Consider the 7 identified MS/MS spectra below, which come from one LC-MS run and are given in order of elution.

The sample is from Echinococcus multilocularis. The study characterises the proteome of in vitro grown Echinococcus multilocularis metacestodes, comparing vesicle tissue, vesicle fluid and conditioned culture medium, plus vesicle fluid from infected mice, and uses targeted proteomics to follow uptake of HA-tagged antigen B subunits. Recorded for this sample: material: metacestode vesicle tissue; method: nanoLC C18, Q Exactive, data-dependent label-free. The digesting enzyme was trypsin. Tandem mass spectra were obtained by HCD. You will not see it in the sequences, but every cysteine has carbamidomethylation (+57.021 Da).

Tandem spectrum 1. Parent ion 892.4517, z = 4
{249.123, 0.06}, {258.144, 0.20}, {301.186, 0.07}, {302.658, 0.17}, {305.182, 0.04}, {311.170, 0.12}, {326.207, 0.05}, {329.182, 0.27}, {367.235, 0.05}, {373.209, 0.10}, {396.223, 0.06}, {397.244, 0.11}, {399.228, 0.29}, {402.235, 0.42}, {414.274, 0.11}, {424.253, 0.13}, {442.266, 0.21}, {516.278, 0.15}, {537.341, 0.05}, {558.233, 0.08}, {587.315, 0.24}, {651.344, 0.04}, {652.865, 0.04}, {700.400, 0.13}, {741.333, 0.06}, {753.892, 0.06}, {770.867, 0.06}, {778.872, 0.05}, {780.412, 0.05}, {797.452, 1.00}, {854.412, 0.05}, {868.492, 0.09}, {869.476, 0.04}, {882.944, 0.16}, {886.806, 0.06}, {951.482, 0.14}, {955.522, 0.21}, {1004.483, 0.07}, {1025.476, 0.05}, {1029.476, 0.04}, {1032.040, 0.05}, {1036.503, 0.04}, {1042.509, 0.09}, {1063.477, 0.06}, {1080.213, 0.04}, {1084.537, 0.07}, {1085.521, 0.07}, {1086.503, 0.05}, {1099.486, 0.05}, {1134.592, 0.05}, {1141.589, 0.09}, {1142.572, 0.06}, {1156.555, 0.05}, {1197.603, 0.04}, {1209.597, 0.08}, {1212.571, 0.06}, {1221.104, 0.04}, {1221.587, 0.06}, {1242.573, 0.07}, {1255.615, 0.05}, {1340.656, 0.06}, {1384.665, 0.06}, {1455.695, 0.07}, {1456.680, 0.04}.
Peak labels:
m/z 258.14: b3
m/z 301.19: a4
m/z 305.18: y3
m/z 311.17: b4-H2O
m/z 329.18: b4
m/z 396.22: int(PLAN)
m/z 399.23: y8++
m/z 402.24: y4
m/z 414.27: a5
m/z 424.25: b5-H2O
m/z 442.27: b5
m/z 516.28: y5
m/z 537.34: b6-H2O
m/z 587.32: y6
m/z 700.40: y7
m/z 753.89: b15-H2O++
m/z 797.45: y8
m/z 868.49: y9
m/z 955.52: y10
m/z 1004.48: y29+++
m/z 1085.52: y21++
m/z 1141.59: y12
m/z 1221.10: y24++
m/z 1255.62: y13
m/z 1340.66: b26-H2O++
m/z 1384.67: y14
m/z 1455.70: y15
Best match: GSLALLTACTHGLTQESEKLAENGESAPLANPSAK isolated at M+1
Probability correct: 98%
Bonds covered: 18 of 34
Precursor neutral mass: 3565.778 Da (M+1 peak)
Stretches of unproven order: G1-L3, T7-H11, G12-T14, Q15-L20, G24-E25, S33-K35

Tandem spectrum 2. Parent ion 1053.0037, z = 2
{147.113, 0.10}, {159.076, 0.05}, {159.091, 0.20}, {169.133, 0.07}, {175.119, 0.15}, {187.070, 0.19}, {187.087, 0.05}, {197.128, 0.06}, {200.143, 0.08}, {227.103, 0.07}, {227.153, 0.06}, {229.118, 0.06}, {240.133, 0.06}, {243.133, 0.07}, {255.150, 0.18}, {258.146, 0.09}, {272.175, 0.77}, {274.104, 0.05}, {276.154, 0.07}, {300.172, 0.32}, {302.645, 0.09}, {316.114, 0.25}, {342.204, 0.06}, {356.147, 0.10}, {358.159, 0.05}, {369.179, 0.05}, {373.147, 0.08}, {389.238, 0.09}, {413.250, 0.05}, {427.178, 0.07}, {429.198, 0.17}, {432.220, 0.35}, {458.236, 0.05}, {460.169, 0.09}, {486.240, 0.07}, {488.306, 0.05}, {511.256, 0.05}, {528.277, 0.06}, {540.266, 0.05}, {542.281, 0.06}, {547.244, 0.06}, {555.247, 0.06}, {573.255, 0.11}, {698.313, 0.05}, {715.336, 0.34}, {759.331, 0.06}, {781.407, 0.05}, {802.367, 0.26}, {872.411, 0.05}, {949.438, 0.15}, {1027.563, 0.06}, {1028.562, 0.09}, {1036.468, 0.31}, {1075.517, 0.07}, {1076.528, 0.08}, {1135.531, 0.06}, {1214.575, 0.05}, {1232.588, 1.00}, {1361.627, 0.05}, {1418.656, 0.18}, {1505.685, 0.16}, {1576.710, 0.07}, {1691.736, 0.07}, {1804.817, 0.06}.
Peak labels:
m/z 159.08: int(AS)
m/z 159.09: immonium W
m/z 169.13: int(PV-CO)
m/z 175.12: y1
m/z 187.07: int(DA)
m/z 197.13: int(PV)
m/z 227.10: int(EP)
m/z 229.12: int(LD)
m/z 272.18: a2
m/z 274.10: int(DAS)
m/z 300.17: b2
m/z 342.20: int(ILD)
m/z 413.25: b3
m/z 432.22: y3
m/z 528.28: b4
m/z 547.24: y4
m/z 698.31: y6-NH3
m/z 715.34: y6
m/z 802.37: y7
m/z 872.41: b8
m/z 949.44: y8
m/z 1036.47: y9
m/z 1135.53: y10
m/z 1214.58: y11-H2O
m/z 1232.59: y11
m/z 1361.63: y12
m/z 1418.66: y13
m/z 1505.69: y14
m/z 1576.71: y15
m/z 1691.74: y16
m/z 1804.82: y17
Best match: WILDASGEPVSFSPADQER isolated at M+1
Probability correct: 99%
Bonds covered: 15 of 18
Precursor neutral mass: 2103.993 Da (M+1 peak)
Stretches of unproven order: W1-I2, P14-A15, Q17-E18

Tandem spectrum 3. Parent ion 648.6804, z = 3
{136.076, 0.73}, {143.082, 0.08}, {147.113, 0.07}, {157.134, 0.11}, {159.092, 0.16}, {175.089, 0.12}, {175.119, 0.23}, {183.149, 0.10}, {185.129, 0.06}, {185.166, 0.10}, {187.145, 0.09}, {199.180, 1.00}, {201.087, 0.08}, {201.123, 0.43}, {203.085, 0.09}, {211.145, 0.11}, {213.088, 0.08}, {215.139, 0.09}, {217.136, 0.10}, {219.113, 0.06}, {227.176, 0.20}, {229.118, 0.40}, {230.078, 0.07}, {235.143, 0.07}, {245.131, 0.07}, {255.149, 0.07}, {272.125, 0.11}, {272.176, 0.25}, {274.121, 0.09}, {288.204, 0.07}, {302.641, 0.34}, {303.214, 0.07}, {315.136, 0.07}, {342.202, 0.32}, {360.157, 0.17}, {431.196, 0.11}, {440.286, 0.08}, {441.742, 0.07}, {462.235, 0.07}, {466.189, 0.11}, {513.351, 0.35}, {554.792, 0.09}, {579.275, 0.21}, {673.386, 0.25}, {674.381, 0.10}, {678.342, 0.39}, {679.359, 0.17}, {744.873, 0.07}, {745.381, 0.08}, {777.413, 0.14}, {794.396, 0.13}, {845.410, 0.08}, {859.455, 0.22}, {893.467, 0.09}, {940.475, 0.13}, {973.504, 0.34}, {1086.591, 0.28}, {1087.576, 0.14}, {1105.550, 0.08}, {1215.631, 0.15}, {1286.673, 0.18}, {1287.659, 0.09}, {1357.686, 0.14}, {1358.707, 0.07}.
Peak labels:
m/z 147.11: y1
m/z 159.09: immonium W
m/z 199.18: a2
m/z 227.18: b2
m/z 272.13: int(AAE)
m/z 274.12: int(MAA)
m/z 303.21: y2
m/z 342.20: b3
m/z 360.16: int(DLM)
m/z 431.20: int(DLMA)
m/z 513.35: y4
m/z 673.39: y5
m/z 679.36: y11++
m/z 744.87: y12++
m/z 859.46: y6
m/z 973.50: y7
m/z 1086.59: y8
m/z 1215.63: y9
m/z 1286.67: y10
m/z 1357.69: y11
Best match: LIDLMAAELNWCPLRK isolated at M+1
Probability correct: 99%
Bonds covered: 13 of 15
Precursor neutral mass: 1943.019 Da (M+1 peak)
Stretches of unproven order: P13-L14

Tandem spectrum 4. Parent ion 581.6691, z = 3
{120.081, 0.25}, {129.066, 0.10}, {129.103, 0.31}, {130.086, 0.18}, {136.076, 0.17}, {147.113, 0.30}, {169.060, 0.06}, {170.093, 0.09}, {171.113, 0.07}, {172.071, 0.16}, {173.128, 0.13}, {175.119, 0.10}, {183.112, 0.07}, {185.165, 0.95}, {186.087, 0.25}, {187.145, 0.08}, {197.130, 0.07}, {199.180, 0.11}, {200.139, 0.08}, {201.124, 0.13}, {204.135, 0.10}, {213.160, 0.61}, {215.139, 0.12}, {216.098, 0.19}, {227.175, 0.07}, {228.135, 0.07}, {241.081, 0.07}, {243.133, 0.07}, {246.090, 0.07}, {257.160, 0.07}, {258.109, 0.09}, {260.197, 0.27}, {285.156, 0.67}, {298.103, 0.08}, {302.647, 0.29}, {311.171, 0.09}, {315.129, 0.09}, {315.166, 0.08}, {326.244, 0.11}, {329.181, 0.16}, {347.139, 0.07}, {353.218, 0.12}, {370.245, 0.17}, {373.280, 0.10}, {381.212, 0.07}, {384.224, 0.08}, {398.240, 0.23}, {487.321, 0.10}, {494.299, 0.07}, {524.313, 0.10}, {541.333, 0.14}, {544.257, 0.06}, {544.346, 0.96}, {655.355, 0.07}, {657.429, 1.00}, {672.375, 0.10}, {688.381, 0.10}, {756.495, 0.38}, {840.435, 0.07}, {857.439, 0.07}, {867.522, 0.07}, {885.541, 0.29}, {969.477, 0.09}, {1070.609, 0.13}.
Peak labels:
m/z 129.10: y1-H2O
m/z 130.09: y1-NH3
m/z 147.11: y1
m/z 171.11: int(IG)
m/z 172.07: int(GN)
m/z 185.17: a2
m/z 186.09: int(GQ)
m/z 187.15: y3++
m/z 197.13: int(LT-H2O)
m/z 199.18: int(LL-CO)
m/z 200.14: int(NL-CO)
m/z 213.16: b2
m/z 215.14: int(LT)
m/z 216.10: int(TN)
m/z 227.18: int(LL)
m/z 228.14: int(NL)
m/z 246.09: int(NM)
m/z 258.11: int(QE)
m/z 260.20: y2
m/z 285.16: int(IGN)
m/z 311.17: int(LTN-H2O)
m/z 315.13: int(GQE)
m/z 326.24: b3
m/z 329.18: int(LTN)
m/z 347.14: int(TNM)
m/z 373.28: y3
m/z 384.22: int(VIGN)
m/z 398.24: int(IGNL)
m/z 487.32: y4
m/z 524.31: b5-NH3
m/z 541.33: b5
m/z 544.35: y5
m/z 657.43: y6
m/z 672.38: b6
m/z 756.50: y7
m/z 840.44: b8-NH3
m/z 867.52: y8-H2O
m/z 885.54: y8
m/z 969.48: b9-NH3
Best match: VLLTNMGQEVIGNLLK isolated at M+1
Probability correct: 99%
Bonds covered: 12 of 15
Precursor neutral mass: 1741.985 Da (M+1 peak)
Stretches of unproven order: V1-L2, T4-N5, G7-Q8

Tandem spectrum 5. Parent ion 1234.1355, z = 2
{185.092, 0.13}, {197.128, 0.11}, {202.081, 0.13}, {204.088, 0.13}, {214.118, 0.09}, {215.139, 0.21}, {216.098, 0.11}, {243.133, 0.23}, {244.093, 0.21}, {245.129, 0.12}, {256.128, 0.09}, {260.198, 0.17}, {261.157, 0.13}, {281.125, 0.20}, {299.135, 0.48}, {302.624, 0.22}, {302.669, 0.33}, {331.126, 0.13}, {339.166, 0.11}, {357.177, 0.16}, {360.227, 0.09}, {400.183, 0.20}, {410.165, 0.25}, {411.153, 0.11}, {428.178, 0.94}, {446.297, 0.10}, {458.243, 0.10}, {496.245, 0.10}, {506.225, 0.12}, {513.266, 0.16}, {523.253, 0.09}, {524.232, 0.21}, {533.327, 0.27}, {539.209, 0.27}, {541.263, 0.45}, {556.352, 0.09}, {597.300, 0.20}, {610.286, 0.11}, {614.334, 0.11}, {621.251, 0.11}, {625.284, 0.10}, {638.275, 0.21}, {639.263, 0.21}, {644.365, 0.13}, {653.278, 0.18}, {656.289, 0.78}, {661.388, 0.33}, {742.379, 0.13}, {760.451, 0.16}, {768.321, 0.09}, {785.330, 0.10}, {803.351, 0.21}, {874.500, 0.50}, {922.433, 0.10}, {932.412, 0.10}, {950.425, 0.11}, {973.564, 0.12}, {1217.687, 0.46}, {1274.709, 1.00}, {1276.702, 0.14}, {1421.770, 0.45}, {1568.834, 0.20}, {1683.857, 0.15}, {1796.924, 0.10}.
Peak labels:
m/z 185.09: int(PS)
m/z 202.08: int(SN)
m/z 214.12: int(VN)
m/z 215.14: a2
m/z 216.10: int(QS)
m/z 243.13: b2
m/z 244.09: int(NE)
m/z 245.13: int(PF)
m/z 260.20: y2
m/z 281.13: int(PSN-H2O)
m/z 299.14: int(PSN)
m/z 331.13: int(SNE)
m/z 339.17: int(NEL-H2O)
m/z 357.18: int(NEL)
m/z 428.18: int(EPSN)
m/z 446.30: y4
m/z 513.27: a5
m/z 523.25: b5-H2O
m/z 524.23: b5-NH3
m/z 533.33: y5
m/z 541.26: b5
m/z 644.37: y6-NH3
m/z 653.28: b6-NH3
m/z 656.29: int(PSNELD)
m/z 661.39: y6
m/z 760.45: y7
m/z 874.50: y8
m/z 973.56: y9
m/z 1217.69: y11
m/z 1274.71: y12
m/z 1421.77: y13
m/z 1568.83: y14
m/z 1683.86: y15
m/z 1796.92: y16
Best match: IEPSNELDFFGPFVNVQSSVIK isolated at M+1
Probability correct: 99%
Bonds covered: 15 of 21
Precursor neutral mass: 2466.256 Da (M+1 peak)
Stretches of unproven order: I1-E2, P3-N5, P12-F13, S19-V20, I21-K22

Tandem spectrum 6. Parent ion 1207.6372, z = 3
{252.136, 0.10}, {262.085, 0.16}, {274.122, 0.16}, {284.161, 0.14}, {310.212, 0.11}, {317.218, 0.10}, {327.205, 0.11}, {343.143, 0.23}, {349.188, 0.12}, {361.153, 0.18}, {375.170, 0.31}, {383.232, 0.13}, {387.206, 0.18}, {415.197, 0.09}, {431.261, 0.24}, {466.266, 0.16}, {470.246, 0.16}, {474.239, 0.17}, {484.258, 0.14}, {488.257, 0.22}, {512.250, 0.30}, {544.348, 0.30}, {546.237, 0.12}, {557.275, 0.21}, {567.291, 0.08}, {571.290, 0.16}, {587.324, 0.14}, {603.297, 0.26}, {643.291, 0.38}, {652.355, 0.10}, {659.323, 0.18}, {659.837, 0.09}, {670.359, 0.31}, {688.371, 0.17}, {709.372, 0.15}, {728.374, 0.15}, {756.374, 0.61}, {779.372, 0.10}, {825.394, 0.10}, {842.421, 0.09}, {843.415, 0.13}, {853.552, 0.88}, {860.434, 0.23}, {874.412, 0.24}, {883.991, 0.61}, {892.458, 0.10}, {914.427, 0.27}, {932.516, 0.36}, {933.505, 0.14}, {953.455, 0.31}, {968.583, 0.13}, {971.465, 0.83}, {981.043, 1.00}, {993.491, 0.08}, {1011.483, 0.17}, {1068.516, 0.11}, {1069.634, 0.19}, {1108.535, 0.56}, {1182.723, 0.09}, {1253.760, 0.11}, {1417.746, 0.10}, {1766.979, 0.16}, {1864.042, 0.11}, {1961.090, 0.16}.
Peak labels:
m/z 252.14: int(PPG)
m/z 262.09: int(TC)
m/z 274.12: int(CL)
m/z 310.21: int(PLV)
m/z 317.22: y3
m/z 327.21: int(VLN)
m/z 343.14: b3-H2O
m/z 349.19: int(PPPG)
m/z 361.15: b3
m/z 375.17: int(TCL)
m/z 387.21: int(CLL)
m/z 415.20: int(PPGY)
m/z 431.26: y4
m/z 474.24: b4
m/z 488.26: int(TCLL)
m/z 512.25: int(PPPGY)
m/z 544.35: y5
m/z 546.24: int(PPGYM)
m/z 587.32: b5
m/z 643.29: int(PPPGYM)
m/z 659.32: int(PPGYMI)
m/z 670.36: b6-H2O
m/z 688.37: b6
m/z 853.55: y8
m/z 883.99: y17++
m/z 932.52: y18++
m/z 968.58: y9
m/z 981.04: y19++
m/z 1069.63: y10
m/z 1182.72: y11
m/z 1253.76: y12
m/z 1417.75: y27++
m/z 1766.98: y17
m/z 1864.04: y18
m/z 1961.09: y19
Best match: VTCLLTPPPGYMISQPPPPSTMALTDPLVLNVAK isolated at M+2
Probability correct: 90%
Bonds covered: 16 of 33
Precursor neutral mass: 3619.890 Da (M+2 peak)
Stretches of unproven order: V1-C3, P8-Q15, P18-M22, P27-V29, V32-K34

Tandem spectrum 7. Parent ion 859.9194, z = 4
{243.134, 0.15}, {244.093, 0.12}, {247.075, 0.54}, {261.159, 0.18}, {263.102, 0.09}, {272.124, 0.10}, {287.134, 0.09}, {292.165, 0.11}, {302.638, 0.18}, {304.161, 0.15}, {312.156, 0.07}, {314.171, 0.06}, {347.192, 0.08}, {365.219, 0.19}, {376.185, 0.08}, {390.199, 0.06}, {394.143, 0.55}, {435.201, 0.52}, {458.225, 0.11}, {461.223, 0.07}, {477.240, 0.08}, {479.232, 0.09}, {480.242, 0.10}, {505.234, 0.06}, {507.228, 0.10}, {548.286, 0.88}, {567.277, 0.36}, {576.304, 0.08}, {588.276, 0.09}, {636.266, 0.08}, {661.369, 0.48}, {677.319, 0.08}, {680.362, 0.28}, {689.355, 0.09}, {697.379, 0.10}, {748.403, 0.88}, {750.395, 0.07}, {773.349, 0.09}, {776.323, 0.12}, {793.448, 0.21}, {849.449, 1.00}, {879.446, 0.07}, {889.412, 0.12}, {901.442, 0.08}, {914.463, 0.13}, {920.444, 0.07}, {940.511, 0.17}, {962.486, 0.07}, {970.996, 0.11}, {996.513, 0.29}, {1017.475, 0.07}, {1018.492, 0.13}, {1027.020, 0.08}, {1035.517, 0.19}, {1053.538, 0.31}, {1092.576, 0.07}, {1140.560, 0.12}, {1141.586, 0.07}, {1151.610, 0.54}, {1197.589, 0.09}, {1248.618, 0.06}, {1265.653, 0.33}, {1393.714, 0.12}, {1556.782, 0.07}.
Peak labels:
m/z 244.09: int(DQ)
m/z 261.16: int(FL)
m/z 287.13: y2-NH3
m/z 304.16: y2
m/z 312.16: b3-H2O
m/z 435.20: y3
m/z 458.23: b4
m/z 548.29: y4
m/z 661.37: y5
m/z 748.40: y6
m/z 776.32: b7
m/z 849.45: y7
m/z 889.41: b8
m/z 996.51: y8
m/z 1017.48: b9
m/z 1035.52: y9-H2O
m/z 1053.54: y9
m/z 1140.56: y10
m/z 1197.59: y11
Best match: LTDQCTGLQGFLLFHSFGGGTGSGFTSLLMER isolated at M+2
Probability correct: 90%
Bonds covered: 14 of 31
Precursor neutral mass: 3435.648 Da (M+2 peak)
Stretches of unproven order: L1-Q4, C5-G7, G10-T21, E31-R32